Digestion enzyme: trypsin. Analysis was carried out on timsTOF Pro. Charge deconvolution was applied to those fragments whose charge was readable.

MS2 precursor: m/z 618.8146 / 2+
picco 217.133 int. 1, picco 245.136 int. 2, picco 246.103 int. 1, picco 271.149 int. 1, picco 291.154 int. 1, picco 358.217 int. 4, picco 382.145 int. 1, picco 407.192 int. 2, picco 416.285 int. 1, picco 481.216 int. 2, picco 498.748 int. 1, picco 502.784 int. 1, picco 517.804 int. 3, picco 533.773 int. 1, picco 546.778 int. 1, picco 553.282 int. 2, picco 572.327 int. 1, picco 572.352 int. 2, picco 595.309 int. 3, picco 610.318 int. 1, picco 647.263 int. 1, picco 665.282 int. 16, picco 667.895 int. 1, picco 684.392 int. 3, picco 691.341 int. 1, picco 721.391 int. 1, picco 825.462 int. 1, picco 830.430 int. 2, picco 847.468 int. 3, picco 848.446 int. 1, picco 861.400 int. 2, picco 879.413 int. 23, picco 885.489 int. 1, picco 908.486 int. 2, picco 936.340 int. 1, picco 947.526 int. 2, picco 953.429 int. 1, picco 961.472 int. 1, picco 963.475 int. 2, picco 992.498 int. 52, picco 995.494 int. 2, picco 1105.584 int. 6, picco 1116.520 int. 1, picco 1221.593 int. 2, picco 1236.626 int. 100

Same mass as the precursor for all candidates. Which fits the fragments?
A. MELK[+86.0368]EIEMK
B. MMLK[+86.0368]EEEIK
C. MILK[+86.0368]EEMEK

C fits best.

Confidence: very likely, 90%
Peak annotations: y3 = 407.192 | y5 = 665.282 | y6 = 879.413 | y7 = 992.498 | y8 = 1105.584 | b2 = 245.136 | b3 = 358.217 | b4 = 572.352 | b6 = 830.430 | b7 = 961.472 | y5-H2O = 647.263 | y6-H2O = 861.400 | a2 = 217.133 | p = 1236.626